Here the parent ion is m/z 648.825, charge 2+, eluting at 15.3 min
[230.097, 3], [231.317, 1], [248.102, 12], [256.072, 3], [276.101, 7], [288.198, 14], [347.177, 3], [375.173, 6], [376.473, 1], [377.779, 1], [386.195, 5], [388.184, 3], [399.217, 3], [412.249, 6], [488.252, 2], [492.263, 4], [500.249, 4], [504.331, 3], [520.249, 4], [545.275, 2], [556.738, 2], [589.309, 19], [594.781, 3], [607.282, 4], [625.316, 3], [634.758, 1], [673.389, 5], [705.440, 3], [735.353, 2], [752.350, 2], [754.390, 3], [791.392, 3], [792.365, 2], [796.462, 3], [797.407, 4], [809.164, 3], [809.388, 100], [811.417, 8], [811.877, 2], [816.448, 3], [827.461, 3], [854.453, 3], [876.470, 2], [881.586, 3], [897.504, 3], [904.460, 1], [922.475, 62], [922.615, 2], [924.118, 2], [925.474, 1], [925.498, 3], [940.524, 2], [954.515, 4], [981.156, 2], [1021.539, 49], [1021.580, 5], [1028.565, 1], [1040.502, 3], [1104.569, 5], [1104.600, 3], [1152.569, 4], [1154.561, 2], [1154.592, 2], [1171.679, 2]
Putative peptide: (+57.02)-SMVLGYWDIR
How sure: 0.80
Neutral mass: 1295.635 Da
Assigned peaks: a2 = 248.10 | b2 = 276.10 | y2 = 288.20 | a3 = 347.18 | b3 = 375.17 | b4 = 488.25 | b5 = 545.28 | y4 = 589.31 | y5-NH3 = 735.35 | y6-H2O = 791.39 | y6-NH3 = 792.37 | y6 = 809.39 | y7-H2O = 904.46 | y7 = 922.48 | y8 = 1021.54 | y9 = 1152.57

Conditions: Organism of origin: Mus musculus. Experimental condition: method: nanoLC-MS/MS, timsTOF Pro. Enzyme: trypsin.